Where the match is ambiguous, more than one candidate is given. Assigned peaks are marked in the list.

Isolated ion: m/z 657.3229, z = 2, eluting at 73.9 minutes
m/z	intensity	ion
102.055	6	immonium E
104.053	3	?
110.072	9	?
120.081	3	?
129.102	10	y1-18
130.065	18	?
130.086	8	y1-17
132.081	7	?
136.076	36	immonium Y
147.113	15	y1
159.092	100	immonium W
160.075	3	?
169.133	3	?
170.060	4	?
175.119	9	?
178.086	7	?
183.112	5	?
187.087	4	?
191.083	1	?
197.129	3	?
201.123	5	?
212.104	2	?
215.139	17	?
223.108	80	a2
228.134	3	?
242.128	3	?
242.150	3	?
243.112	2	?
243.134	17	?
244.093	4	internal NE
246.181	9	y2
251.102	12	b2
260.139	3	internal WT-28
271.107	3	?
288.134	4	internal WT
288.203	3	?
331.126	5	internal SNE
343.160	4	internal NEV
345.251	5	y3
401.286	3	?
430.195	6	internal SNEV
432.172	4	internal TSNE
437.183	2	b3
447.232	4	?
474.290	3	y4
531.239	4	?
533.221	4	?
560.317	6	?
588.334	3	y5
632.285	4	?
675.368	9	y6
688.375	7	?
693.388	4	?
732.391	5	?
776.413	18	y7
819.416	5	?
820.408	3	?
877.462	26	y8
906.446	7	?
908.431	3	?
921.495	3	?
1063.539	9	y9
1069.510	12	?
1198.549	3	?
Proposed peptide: SYWTTSNEVVK
ID confidence: 0.99
Alternatives: none
Modifications: none; Error: +1.0 ppm; Explained intensity: 64%; Bond coverage: 9 of 10; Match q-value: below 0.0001; Protein match: Amine oxidase (LOC100819571, I1J635); Location: 502-512; Protein's organism: Glycine max; Neutral mass: 1312.631 Da; Residues whose order the peaks leave open: S1-Y2

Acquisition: organism=Glycine max. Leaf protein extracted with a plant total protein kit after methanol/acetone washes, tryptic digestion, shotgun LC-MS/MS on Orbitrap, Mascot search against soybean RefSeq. Sample details: material: leaf; setting: growth chamber, vermiculite; time: 28 days after planting. Digest: trypsin. The mass spectrometer was Q Exactive HF.